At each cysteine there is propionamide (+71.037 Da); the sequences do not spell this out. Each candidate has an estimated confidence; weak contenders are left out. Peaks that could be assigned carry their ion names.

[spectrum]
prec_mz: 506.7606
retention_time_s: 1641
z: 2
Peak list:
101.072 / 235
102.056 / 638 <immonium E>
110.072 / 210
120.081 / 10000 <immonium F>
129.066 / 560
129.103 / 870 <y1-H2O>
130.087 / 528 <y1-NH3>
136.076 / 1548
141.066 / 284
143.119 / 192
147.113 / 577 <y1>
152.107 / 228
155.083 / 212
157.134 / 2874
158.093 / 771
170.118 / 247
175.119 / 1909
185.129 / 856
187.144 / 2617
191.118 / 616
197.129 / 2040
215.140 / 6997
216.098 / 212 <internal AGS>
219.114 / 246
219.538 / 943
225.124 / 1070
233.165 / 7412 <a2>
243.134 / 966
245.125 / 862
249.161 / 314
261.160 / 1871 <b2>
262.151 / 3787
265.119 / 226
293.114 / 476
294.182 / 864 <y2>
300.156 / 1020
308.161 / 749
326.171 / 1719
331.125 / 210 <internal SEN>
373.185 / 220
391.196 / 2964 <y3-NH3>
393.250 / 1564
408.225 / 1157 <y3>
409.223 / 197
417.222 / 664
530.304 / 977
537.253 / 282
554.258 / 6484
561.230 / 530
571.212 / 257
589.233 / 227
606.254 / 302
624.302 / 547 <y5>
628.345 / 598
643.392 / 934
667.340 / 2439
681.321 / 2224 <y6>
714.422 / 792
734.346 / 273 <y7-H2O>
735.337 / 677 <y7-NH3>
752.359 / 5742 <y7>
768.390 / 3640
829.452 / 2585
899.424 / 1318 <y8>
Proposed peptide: LFAGSENFK
Confidence: secure, 99%
PTMs: none | Chemical formula: C47H69N11O14 | Precursor mass error: +4.0 ppm | Share of listed intensity explained: 40% | Backbone bonds with an ion: 7 of 8 | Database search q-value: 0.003 | Neutral mass: 1011.507 Da | Order not shown by the fragments: S5-E6

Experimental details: The proteins were cleaved with trypsin. Data acquired on Q Exactive.